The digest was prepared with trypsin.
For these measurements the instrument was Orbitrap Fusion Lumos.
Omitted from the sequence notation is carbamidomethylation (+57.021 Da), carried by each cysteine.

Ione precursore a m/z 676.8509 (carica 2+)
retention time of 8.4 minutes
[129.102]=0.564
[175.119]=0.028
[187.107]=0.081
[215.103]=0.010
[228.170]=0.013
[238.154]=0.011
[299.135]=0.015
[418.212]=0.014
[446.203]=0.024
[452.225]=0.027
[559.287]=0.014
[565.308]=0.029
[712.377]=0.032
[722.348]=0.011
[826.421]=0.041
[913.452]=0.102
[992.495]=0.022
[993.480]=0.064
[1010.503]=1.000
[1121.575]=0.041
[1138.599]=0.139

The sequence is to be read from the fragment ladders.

At charge 2+, a precursor m/z of 676.8509 gives a neutral mass of 1351.687 Da.

y series, C-terminal end first, starting from the mass of water plus a proton (19.018):
y1 175.119: +156.101 = R
y3 452.225: +277.106 = a mass that would fit N + Y
y4 565.308: +113.083 = L/I
y5 712.377: +147.069 = F
y6 826.421: +114.044 = N
y7 913.452: +87.031 = S
y8 1010.503: +97.051 = P
y9 1138.599: +128.096 = K
Subtract the last y ion from the whole peptide (MH+): 214.10 = a mass that would fit D + V

What the steps support is [214.10 Da]KPSNFL[277.106 Da]R; they leave the rest open. L = Leu or Ile.

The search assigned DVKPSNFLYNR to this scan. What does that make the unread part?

214.10 Da is DV, whose residues add up to 214.095.
277.106 Da is YN, whose residues add up to 277.106.
Its calculated mass is 1351.688 Da, and the precursor gives 1351.687.

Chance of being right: 99%
Peaks accounted for: 1010.50 -> y8, 1138.60 -> y9, 913.45 -> y7, 187.11 -> a2, 993.48 -> y8-17, 1121.58 -> y9-17, 826.42 -> y6, 712.38 -> y5, 565.31 -> y4, 175.12 -> y1, 452.23 -> y3, 446.20 -> PSNF internal, 992.50 -> y8-18, 299.14 -> PSN internal, 559.29 -> PSNFL internal, 228.17 -> VK internal, 722.35 -> PSNFLY internal, 215.10 -> b2